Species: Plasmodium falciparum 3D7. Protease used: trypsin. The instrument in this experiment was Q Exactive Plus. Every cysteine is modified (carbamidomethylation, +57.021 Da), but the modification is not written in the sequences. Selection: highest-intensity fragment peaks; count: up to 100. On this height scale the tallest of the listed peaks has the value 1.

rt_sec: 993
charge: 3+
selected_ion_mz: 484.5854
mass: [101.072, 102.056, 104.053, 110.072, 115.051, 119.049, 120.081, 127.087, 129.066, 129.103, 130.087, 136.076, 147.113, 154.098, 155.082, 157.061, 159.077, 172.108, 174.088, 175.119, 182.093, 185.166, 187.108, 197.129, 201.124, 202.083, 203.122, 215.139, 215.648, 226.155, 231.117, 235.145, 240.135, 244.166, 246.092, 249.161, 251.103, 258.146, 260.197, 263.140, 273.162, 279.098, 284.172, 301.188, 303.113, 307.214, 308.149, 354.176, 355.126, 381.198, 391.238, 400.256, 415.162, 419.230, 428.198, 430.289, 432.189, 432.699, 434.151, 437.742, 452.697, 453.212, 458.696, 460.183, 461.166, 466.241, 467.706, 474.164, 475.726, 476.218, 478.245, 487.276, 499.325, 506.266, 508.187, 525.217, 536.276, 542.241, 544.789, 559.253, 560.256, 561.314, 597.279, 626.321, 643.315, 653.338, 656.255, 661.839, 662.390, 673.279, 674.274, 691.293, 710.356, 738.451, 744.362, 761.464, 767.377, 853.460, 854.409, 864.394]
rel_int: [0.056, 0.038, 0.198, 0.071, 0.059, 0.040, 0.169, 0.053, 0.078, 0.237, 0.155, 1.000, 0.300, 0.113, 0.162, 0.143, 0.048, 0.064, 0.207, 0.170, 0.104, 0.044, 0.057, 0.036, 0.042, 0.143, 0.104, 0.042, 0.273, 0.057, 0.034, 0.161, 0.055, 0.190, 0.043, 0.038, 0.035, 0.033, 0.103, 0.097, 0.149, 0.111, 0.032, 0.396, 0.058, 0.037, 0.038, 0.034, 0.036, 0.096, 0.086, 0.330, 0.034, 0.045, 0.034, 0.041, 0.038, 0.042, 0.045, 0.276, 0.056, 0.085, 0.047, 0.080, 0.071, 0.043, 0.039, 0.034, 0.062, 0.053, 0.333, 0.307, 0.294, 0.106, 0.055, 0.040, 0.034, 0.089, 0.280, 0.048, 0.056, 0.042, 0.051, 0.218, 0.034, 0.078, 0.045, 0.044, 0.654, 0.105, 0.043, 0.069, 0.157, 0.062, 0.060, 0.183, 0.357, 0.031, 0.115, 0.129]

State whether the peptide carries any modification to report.
Nope.

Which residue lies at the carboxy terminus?
Lysine [K].

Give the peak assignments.
147.11 y1 +K | 244.17 y2 +P | 301.19 y3 +G | 400.26 y4 +V | 499.33 y5 +V | 662.39 y6 +Y | 761.46 y7 +V | 258.15 b2 +EK | 560.26 b5 +NMG | 691.29 b6 +M | 129.10 y1-H2O | 130.09 y1-NH3 | 226.16 y2-H2O | 653.34 y12-NH3 2+ | 240.14 b2-H2O | 354.18 b3-H2O | 542.24 b5-H2O | 673.28 b6-H2O | 102.06 a1 | 303.11 internal NMG | 419.23 internal YVVG | 434.15 internal NMGM | 104.05 immonium M | 136.08 immonium Y

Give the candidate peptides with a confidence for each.
EKNMGMVYVVGPK
ID confidence: near certain, 99%

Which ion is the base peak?
That peak, m/z 136.076, is immonium Y: the immonium ion of tyrosine.